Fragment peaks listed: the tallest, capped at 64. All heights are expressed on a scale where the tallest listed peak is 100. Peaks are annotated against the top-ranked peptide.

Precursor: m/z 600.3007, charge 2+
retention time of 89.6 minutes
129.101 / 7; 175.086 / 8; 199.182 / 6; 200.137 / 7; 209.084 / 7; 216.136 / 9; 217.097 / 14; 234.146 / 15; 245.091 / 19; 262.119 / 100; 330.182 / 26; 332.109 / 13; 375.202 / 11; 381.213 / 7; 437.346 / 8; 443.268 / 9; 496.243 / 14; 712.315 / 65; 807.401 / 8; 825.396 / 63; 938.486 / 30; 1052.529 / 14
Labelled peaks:
- 234.146: y2
- 381.213: y3
- 496.243: y4
- 712.315: y6
- 825.396: y7
- 938.486: y8
- 1052.529: y9
- 262.119: b2
- 375.202: b3
- 129.101: y1-H2O
- 216.136: y2-H2O
- 807.401: y7-H2O
- 245.091: b2-NH3
- 332.109: int. SED
Peptide: FNILSEDFSK (confidence 0.99)
Modifications: none | Cleavages seen: 7 of 9 | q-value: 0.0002 | Source protein: Torsin-1A-interacting protein 1/2 AAA+ activator domain-containing protein (RvY_06068, A0A1D1V6Y2) | Order not fixed by the main ion series: S5-E6, S9-K10

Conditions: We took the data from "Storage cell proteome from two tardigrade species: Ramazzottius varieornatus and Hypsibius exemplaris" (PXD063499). The study's record names Ramazzottius varieornatus and Hypsibius exemplaris. Sample conditions: material: storage cells; treatment: starved 48 h. The enzyme used for digestion was trypsin. Mass spectrometer Orbitrap Exploris 480, fragmentation HCD.